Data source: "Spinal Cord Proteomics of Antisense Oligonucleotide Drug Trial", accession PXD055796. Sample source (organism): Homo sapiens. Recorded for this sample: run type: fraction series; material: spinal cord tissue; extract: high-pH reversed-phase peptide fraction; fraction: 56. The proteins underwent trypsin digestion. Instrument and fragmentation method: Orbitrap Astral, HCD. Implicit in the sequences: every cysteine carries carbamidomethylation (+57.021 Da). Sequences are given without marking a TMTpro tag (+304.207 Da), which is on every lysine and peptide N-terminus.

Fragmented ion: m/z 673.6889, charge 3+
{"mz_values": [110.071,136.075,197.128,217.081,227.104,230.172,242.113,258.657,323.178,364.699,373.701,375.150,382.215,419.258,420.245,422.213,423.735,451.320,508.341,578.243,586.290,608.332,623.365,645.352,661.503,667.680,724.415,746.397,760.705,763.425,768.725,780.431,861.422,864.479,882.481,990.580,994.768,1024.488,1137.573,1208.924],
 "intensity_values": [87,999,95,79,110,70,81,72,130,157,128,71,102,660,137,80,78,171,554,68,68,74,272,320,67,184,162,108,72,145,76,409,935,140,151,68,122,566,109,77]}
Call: NPETDYLTGTDGK
Probability: 0.99
Elemental formula: C75[13C]14H141N17[15N]4O31 | Theoretical neutral mass: 2018.0453 Da | Mass error: -0.2 ppm | Share of listed intensity explained: 72% | Backbone bonds with an ion: 10 of 12 | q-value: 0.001 | From protein: Aconitate hydratase, mitochondrial (ACO2, Q99798) | Protein's organism: Homo sapiens | Observed mass: 2018.045 Da | Peptide ends: one end was not made by the enzyme
Peaks accounted for:
- y1, 451.320
- y2, 508.341
- y3, 623.365
- y4, 724.415
- y6, 882.481
- b1, 419.258
- b3, 645.352
- b4, 746.397
- b5, 861.422
- b6, 1024.488
- b7, 1137.573
- y5-H2O, 763.425
- y5-H2O^2, 382.215
- y6-H2O, 864.479
- prec-H2O^3, 667.680
- TD internal, 217.081
- PE internal, 227.104
- TGTD internal, 375.150
- imm(Y), 136.075